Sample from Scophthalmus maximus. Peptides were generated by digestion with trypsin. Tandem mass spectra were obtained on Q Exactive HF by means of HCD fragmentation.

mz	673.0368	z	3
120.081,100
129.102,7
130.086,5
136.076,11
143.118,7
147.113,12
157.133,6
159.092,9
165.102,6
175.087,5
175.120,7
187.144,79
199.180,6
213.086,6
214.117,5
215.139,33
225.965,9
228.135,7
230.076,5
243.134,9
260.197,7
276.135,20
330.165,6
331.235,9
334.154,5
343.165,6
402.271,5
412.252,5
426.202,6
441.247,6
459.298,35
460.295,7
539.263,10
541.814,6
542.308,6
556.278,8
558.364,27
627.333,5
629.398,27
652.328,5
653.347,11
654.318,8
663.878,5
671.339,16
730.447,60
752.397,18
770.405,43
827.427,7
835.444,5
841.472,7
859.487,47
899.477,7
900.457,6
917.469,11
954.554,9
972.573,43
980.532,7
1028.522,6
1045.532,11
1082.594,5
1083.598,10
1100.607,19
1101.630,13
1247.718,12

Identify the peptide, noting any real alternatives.
TLDGGLNVFQLETAVGAAIK, 99%

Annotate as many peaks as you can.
[(147.113, "y1"), (260.197, "y2"), (331.235, "y3"), (402.271, "y4"), (459.298, "y5"), (558.364, "y6"), (629.398, "y7"), (730.447, "y8"), (859.487, "y9"), (972.573, "y10"), (215.139, "b2"), (330.165, "b3"), (671.339, "b7"), (770.405, "b8"), (917.469, "b9"), (1045.532, "b10"), (129.102, "y1-H2O"), (130.086, "y1-NH3"), (841.472, "y9-H2O"), (954.554, "y10-H2O"), (1083.598, "y11-NH3"), (541.814, "y11-H2O(2+)"), (542.308, "y11-NH3(2+)"), (426.202, "b5-H2O"), (752.397, "b8-H2O"), (187.144, "a2"), (214.117, "internal NV"), (228.135, "internal LN"), (230.076, "internal DGG"), (243.134, "internal LE"), (276.135, "internal FQ"), (120.081, "imm F")]

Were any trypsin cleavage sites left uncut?
Missed cleavages: none.

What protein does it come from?
UTP--glucose-1-phosphate uridylyltransferase (F2P81_009764, A0A6A4SYH2), residues 427 to 446 (not unique: other genes encoding it, 3).

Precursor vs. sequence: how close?
The expected m/z is 673.0370, making the error -0.3 ppm.

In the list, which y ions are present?
y1, y2, y3, y4, y5, y6, y7, y8, y9 and y10.